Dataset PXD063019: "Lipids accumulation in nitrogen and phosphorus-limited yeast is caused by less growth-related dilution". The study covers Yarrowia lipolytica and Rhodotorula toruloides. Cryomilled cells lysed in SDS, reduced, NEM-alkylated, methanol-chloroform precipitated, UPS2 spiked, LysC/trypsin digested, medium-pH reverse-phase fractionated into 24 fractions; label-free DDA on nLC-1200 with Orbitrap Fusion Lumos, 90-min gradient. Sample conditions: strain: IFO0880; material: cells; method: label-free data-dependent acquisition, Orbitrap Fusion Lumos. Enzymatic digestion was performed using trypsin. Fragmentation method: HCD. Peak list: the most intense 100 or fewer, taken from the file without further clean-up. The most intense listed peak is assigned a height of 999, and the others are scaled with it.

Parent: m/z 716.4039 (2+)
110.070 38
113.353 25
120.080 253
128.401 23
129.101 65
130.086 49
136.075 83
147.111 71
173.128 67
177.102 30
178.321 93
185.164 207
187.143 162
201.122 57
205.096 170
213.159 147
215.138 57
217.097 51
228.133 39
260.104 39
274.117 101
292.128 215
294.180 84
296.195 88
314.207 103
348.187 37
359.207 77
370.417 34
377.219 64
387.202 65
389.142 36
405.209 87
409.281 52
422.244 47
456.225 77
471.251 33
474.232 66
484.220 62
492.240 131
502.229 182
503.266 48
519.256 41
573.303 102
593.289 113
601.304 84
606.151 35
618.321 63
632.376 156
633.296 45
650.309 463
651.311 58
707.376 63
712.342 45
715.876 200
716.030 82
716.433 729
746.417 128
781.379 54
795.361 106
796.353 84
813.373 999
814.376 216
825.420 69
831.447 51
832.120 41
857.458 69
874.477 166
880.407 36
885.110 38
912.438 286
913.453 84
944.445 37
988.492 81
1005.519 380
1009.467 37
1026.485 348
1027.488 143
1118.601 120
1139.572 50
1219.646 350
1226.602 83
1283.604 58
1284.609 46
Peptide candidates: {"IVTIMQNPLQFK": 0.99}
Molecular formula: C66H110N16O17S
Monoisotopic mass: 1430.7956 Da
Precursor error: -1.6 ppm
Matched intensity: 27%
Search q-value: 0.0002
Protein match: 40S ribosomal protein s18 (FGENESH: predicted gene_2.380, A0A061AEQ7)
Measured neutral mass: 1430.793 Da
Assigned peaks:
y1: 147.11
y2: 294.18
y5: 632.38
y6: 746.42
y7: 874.48
y8: 1005.52
y8^2: 503.27
y9: 1118.60
y10: 1219.65
b2: 213.16
b3: 314.21
y1-H2O: 129.10
y1-NH3: 130.09
y3-NH3: 405.21
y7-NH3: 857.46
y8-NH3: 988.49
b3-H2O: 296.20
b4-H2O: 409.28
a2: 185.16
imm F: 120.08